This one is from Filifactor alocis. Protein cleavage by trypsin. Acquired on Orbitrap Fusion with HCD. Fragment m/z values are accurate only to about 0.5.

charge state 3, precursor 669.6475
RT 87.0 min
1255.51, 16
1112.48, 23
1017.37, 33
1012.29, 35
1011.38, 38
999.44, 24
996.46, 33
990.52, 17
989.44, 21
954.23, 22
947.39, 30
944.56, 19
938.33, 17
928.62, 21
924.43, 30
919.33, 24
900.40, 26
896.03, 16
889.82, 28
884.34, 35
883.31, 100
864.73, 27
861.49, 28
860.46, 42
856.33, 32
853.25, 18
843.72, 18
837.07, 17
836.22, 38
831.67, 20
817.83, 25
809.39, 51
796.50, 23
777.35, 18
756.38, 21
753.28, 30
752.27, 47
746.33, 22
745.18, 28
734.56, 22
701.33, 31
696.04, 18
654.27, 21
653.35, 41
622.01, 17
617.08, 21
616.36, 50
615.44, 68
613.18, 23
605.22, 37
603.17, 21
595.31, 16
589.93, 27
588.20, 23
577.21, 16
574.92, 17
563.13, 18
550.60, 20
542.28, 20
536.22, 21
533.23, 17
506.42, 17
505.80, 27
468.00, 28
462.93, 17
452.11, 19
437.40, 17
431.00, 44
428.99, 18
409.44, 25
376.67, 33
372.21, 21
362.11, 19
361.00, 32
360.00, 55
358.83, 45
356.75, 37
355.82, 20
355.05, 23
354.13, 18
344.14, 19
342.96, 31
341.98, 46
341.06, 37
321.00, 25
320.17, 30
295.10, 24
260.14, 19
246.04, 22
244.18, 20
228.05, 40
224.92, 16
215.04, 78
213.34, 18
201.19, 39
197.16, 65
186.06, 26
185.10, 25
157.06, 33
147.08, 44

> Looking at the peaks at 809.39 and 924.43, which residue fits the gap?
Gap: 115.04 | Match: aspartate (D) | Residue mass: 115.03

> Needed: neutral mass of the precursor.
Taking the proton mass 1.00728 off the m/z and then multiplying by 3 gives 2005.921 Da.

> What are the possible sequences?
DLGIHSEMISDGVM[+15.9949]DLMK (85%) / DLGIHSEMISDGVMDLM[+15.9949]K (10%)
The doubt is over which residue is modified.

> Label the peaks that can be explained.
147.08 is y1, 260.14 is y2-H2O, 376.67 is b7(2+) or y6(2+), 506.42 is y9(2+), 533.23 is b10-H2O(2+), 536.22 is b5, 542.28 is b10(2+), 595.31 is a6, 605.22 is b6-H2O, 653.35 is y5, 654.27 is y5 13C, 752.27 is b7 or y6, 809.39 is y7, 883.31 is b8, 884.34 is b8 13C, 889.82 is y16(2+), 924.43 is y8, 996.46 is b9, 1011.38 is y9, 1255.51 is y11 or b12

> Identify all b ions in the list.
b5, b8, b9 and b10.

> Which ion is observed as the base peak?
That's b8 at m/z 883.31, in other words the first 8 residues (DLGIHSEM), charge 1+.